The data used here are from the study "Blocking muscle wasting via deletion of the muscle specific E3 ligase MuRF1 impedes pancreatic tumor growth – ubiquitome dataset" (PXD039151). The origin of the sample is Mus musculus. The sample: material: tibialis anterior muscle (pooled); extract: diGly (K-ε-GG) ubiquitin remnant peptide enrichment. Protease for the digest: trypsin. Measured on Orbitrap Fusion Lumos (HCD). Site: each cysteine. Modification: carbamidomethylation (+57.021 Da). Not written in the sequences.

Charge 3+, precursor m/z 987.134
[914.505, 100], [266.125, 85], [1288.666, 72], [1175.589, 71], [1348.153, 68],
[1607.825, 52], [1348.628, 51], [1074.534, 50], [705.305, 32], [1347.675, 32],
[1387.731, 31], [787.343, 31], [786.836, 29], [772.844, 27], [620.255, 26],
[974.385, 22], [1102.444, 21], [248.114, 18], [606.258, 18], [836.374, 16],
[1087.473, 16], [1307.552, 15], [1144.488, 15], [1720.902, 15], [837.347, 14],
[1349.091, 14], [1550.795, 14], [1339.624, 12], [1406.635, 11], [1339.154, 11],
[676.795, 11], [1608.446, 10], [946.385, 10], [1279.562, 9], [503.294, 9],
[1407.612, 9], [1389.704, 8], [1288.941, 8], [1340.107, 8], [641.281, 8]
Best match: AGHPFMW(+31.99)NEHLGYVLTCPSNLGTGLR
Match probability: 35%
Next best: another sequence or form (65%)
Precursor neutral mass: 2958.380 Da
Peak identities: 914.505 (y(9)), 266.125 (b(3)), 1288.666 (y(12)), 1175.589 (y(11)), 1607.825 (y(15)), 1074.534 (y(10)), 705.305 (b(12) 2+), 1387.731 (y(13)), 787.343 (b(13) 2+ iso1), 786.836 (b(13) 2+), 620.255 (b(10) 2+), 1102.444 (b(9)), 248.114 (b(3)-H2O), 836.374 (b(14) 2+), 1720.902 (y(16)), 1550.795 (y(14)), 676.795 (b(11) 2+), 503.294 (y(5)), 641.281 (b(6))